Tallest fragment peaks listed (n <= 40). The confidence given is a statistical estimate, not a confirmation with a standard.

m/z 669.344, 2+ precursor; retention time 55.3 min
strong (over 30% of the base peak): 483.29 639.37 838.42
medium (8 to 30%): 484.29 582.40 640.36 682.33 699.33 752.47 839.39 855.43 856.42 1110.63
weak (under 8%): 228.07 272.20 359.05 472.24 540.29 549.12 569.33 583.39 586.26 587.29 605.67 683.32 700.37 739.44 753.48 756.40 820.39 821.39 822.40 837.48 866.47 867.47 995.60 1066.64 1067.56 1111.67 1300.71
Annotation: 272.20 is y(2)+, 483.29 is y(4)+, 582.40 is y(5)+, 639.37 is y(6)+, 752.47 is y(7)+, 866.47 is y(8)+, 995.60 is y(9)+, 1110.63 is y(10)+, 228.07 is b(2)+, 472.24 is b(4)+, 586.26 is b(5)+, 699.33 is b(6)+, 756.40 is b(7)+, 855.43 is b(8)+, 1066.64 is b(10)+, 569.33 is b(5)-NH3+, 682.33 is b(6)-NH3+, 739.44 is b(7)-NH3+, 837.48 is b(8)-H2O+, 838.42 is b(8)-NH3+, 484.29 is y(4)+ isotope, 583.39 is y(5)+ isotope, 587.29 is b(5)+ isotope, 640.36 is y(6)+ isotope, 683.32 is b(6)-NH3+ isotope, 700.37 is b(6)+ isotope, 753.48 is y(7)+ isotope, 839.39 is b(8)-NH3+ isotope, 856.42 is b(8)+ isotope, 867.47 is y(8)+ isotope, 1067.56 is b(10)+ isotope, 1111.67 is y(10)+ isotope
Candidate: NLDENIGVPNPR
Match confidence: confident, 99%
Competing matches: none
Formula: C56H92N18O20
Calculated mass: 1336.6735 Da
Intensity explained: 93%
Protein match: P146 adhesin like-protein, p97 paralog (p146, Q5ZZM3)
Protein positions: 724-735
Protein's organism: Mesomycoplasma hyopneumoniae
Precursor neutral mass: 1336.673 Da
Order not shown by the fragments: N1-L2, P9-N10, P11-R12

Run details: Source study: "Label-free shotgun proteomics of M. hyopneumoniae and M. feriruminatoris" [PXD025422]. Species listed for the study: Mesomycoplasma hyopneumoniae 232 and Mycoplasma feriruminatoris. Sample details: strain: 232; material: cells; medium: Hayflick medium without glucose with 0.5% sodium pyruvate; time: 48 h growth. Protein cleavage by trypsin. Instrument: LTQ Orbitrap Velos (fragmentation by CID). Fragments were measured at unit resolution, so match them within 0.5 m/z.